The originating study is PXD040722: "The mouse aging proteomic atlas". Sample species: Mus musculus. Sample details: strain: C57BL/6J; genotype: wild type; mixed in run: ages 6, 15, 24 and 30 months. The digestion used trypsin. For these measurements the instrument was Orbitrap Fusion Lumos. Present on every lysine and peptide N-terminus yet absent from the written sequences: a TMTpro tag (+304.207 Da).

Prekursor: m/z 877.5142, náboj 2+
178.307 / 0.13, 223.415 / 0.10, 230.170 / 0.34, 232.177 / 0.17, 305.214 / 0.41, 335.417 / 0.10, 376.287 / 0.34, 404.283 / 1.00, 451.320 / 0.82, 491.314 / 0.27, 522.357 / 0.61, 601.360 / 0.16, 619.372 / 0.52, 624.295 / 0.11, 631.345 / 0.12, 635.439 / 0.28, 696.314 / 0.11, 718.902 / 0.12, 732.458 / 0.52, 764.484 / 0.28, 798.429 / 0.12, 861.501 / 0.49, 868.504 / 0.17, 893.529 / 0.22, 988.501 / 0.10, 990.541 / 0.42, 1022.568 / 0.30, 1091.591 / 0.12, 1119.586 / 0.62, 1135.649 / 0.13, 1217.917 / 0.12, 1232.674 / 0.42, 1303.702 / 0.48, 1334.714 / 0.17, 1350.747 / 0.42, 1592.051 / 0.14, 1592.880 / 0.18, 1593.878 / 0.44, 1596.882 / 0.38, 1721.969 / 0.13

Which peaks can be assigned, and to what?
451.320	y1+
522.357	y2+
635.439	y3+
764.484	y4+
893.529	y5+
1022.568	y6+
1135.649	y7+
1350.747	y9+
404.283	b1+
491.314	b2+
619.372	b3+
732.458	b4+
861.501	b5+
990.541	b6+
1119.586	b7+
1232.674	b8+
1303.702	b9+
601.360	b3-H2O+
376.287	a1+
1091.591	a7+
868.504	precursor-H2O++
305.214	intact tag

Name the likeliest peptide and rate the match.
1) VSQLEEELAK, 99%

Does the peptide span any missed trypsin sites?
No.